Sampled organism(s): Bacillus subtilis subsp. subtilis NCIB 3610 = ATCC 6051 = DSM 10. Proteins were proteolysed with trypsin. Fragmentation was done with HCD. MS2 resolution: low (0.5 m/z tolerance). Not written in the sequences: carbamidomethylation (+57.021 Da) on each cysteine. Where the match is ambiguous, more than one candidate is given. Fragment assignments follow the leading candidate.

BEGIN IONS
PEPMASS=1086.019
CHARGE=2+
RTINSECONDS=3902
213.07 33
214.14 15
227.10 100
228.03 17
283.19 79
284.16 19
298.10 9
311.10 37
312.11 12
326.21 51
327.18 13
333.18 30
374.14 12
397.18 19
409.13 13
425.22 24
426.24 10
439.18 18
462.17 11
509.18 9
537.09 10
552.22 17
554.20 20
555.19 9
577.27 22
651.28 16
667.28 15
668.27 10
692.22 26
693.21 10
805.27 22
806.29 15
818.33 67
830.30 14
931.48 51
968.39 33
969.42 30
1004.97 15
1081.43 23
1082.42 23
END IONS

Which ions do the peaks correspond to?
m/z 333.18: y2 +WK
m/z 462.17: y3 +E
m/z 577.27: y4 +D
m/z 692.22: y5 +D
m/z 805.27: y6 +I
m/z 968.39: y7 +Y
m/z 1081.43: y8 +L
m/z 818.33: y13^2
m/z 1004.97: y16^2 +FPE
m/z 311.10: b2 +YF
m/z 537.09: b4 +PE
m/z 283.19: a2
m/z 509.18: a4
m/z 693.21: y5 iso1

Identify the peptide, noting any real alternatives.
YFPEPDLVELYIDDEWK
Confidence: confident
Other candidates: n/a

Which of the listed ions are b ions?
b2 and b4.